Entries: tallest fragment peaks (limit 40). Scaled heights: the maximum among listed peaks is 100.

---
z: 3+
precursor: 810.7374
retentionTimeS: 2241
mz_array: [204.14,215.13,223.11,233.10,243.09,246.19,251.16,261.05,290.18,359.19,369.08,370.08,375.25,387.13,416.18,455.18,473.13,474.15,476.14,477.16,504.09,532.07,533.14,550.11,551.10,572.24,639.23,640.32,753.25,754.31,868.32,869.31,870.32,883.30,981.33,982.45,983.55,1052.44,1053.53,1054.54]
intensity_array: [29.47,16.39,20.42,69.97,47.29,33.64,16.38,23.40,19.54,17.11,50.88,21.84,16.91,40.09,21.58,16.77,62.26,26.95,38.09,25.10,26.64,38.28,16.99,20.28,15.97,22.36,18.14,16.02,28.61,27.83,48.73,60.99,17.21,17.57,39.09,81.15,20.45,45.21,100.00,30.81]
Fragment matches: y2 (204.14), y4 (416.18), y5 (473.13), y6 (572.24), b8 (883.30), y5-H2O (455.18), b6-NH3 (639.23), y5+i (474.15)
Best match: KPEGEDQVIHQSSFYLVGPDGK
Reliability: 60%
Also possible: nothing close
Precursor neutral mass: 2429.190 Da

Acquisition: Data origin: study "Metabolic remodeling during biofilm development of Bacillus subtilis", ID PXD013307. This one is from Bacillus subtilis subsp. subtilis NCIB 3610 = ATCC 6051 = DSM 10. Sample details: strain: NCIB 3610; material: pellicle biofilm cells; time: 32 h. Enzyme: trypsin. Acquired with HCD fragmentation. Fragment masses are of low resolution, good to about 0.5 m/z.